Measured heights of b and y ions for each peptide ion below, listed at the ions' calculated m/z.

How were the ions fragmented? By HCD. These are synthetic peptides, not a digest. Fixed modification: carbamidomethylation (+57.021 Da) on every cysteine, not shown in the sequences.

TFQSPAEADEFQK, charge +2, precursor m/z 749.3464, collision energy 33
* m/z = 147.113, y = 22, id = y1
* m/z = 249.123, y = 47, id = b2
* m/z = 275.171, y = 11, id = y2
* m/z = 369.177, y = 10, id = y6^2+
* m/z = 377.182, y = 24, id = b3
* m/z = 422.240, y = 22, id = y3
* m/z = 464.214, y = 16, id = b4
* m/z = 517.743, y = 28, id = y9^2+
* m/z = 551.282, y = 26, id = y4
* m/z = 666.309, y = 23, id = y5
* m/z = 737.346, y = 35, id = y6
* m/z = 866.389, y = 20, id = y7
* m/z = 937.426, y = 16, id = y8
* m/z = 1034.479, y = 100, id = y9
* m/z = 1121.511, y = 47, id = y10

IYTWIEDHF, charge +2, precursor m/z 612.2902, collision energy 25
* m/z = 166.086, y = 16, id = y1
* m/z = 277.155, y = 44, id = b2
* m/z = 303.145, y = 6, id = y2
* m/z = 378.202, y = 12, id = b3
* m/z = 418.172, y = 5, id = y3
* m/z = 423.693, y = 2, id = y6^2+
* m/z = 474.217, y = 9, id = y7^2+
* m/z = 547.215, y = 13, id = y4
* m/z = 555.748, y = 2, id = y8^2+
* m/z = 564.282, y = 3, id = b4
* m/z = 660.299, y = 30, id = y5
* m/z = 846.378, y = 30, id = y6
* m/z = 947.426, y = 100, id = y7
* m/z = 1110.489, y = 20, id = y8

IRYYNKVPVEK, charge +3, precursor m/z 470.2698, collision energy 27
* m/z = 147.113, y = 9, id = y1
* m/z = 236.642, y = 13, id = y4^2+
* m/z = 270.192, y = 4, id = b2
* m/z = 276.155, y = 16, id = y2
* m/z = 286.176, y = 4, id = y5^2+
* m/z = 350.224, y = 2, id = y6^2+
* m/z = 355.685, y = 1, id = b5^2+
* m/z = 375.224, y = 5, id = y3
* m/z = 407.245, y = 1, id = y7^2+
* m/z = 419.732, y = 8, id = b6^2+
* m/z = 433.256, y = 3, id = b3
* m/z = 469.266, y = 62, id = b7^2+
* m/z = 472.277, y = 100, id = y4
* m/z = 488.777, y = 1, id = y8^2+
* m/z = 517.793, y = 3, id = b8^2+
* m/z = 567.327, y = 3, id = b9^2+
* m/z = 570.308, y = 1, id = y9^2+
* m/z = 571.345, y = 12, id = y5
* m/z = 596.319, y = 8, id = b4
* m/z = 631.848, y = 3, id = b10^2+
* m/z = 648.359, y = 1, id = y10^2+
* m/z = 699.440, y = 2, id = y6
* m/z = 710.362, y = 13, id = b5
* m/z = 813.483, y = 1, id = y7
* m/z = 838.457, y = 15, id = b6
* m/z = 937.525, y = 4, id = b7